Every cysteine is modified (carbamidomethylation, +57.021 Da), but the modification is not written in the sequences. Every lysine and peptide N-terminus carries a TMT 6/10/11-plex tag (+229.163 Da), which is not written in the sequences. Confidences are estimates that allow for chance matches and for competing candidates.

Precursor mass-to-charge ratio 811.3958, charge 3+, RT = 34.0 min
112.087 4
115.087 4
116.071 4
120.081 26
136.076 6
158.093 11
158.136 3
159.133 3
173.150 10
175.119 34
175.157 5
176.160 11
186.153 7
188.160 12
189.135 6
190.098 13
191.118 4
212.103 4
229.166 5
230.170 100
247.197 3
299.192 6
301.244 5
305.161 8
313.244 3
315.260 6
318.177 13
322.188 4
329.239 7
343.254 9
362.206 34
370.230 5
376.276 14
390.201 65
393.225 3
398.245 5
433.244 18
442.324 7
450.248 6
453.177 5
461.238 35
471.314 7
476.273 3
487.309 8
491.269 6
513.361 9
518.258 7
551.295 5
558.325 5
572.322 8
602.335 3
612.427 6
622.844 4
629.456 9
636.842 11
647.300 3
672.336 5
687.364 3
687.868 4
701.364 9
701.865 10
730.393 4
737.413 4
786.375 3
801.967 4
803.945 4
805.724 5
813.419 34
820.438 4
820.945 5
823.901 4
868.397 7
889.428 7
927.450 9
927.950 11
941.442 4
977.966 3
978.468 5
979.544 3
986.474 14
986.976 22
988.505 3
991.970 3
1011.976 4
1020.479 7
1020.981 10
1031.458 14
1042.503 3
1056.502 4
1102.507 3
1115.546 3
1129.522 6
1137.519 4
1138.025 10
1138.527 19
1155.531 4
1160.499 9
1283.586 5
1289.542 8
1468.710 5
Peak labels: y1 at 175.119; y2 at 322.188; y3 at 393.225; y4 at 450.248; y5 at 551.295; y8 at 868.397; y9 at 1031.458; y10 at 1160.499; y11 at 1289.542; y12++ at 823.901; y15++ at 986.474; b1 at 390.201; b2 at 461.238; b4 at 672.336; b5 at 786.375; b6++ at 572.322; b7++ at 636.842; b8++ at 701.364; b12++ at 941.442; b13++ at 991.970; b14++ at 1020.479; y1-NH3 at 158.093; y2-NH3 at 305.161; y15-NH3++ at 977.966; b14-NH3++ at 1011.976; a1 at 362.206; a2 at 433.244; precursor-NH3+++ at 805.724; internal PN at 212.103; internal KE at 487.309; internal NKEE at 730.393; immonium R-NH3 at 112.087; immonium F at 120.081; immonium Y at 136.076; whole tag at 230.170; b8++ isotope at 701.865; y15-NH3++ isotope at 978.468; y15++ isotope at 986.976; b14++ isotope at 1020.981
Top candidate: CAPNNKEEYN(-nh3)GYTGAFR (confidence 70%) or another sequence or form (confidence 30%)
Observed mass: 2431.166 Da

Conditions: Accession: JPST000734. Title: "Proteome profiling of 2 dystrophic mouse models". The sample was taken from Mus musculus. The sample: strain: C57BL/6 background; material: tibialis anterior muscle; health: mixed: healthy and Duchenne muscular dystrophy models; time: 16 weeks of age; multiplexed genotypes: wild type, mdx, mdx52 (3 mice each); fraction: IEF fraction 62. The protein sample was treated with trypsin for digestion. Instrument: Q Exactive, HCD.